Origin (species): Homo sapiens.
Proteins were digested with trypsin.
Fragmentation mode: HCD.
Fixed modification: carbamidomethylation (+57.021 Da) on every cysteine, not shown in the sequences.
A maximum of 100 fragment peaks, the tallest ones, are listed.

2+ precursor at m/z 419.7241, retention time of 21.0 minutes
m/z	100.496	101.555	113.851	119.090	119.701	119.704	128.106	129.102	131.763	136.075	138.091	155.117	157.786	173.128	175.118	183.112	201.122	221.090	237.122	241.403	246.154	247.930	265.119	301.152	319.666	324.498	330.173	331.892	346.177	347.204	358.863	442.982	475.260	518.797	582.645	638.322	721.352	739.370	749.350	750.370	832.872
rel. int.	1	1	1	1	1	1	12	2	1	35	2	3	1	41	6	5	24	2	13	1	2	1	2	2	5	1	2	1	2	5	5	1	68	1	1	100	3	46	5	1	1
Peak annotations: y1 +R 175.118, y2 +A 246.154, y3 +T 347.204, y5 +GA 475.260, y6 +Y 638.322, y6++ 319.666, y7 +T 739.370, b2 +VT 201.122, y3-NH3 330.173, y7-H2O 721.352, b2-H2O 183.112, b3-H2O 346.177, a2 173.128, int. YG 221.090, int. TY-CO 237.122, int. TY 265.119, imm. Y 136.075
ID: VTYGATAR
Certainty: firm
Mods: none; Monoisotopic mass: 837.4345 Da; Precursor mass error: -1.0 ppm; Matched intensity: 88%; Bonds covered: 6 of 7; Protein match: Chondroitin sulfate proteoglycan 4 (CSPG4, Q6UVK1); Protein positions: 857-864; Precursor neutral mass: 837.434 Da; Residues the ladder does not order: G4-A5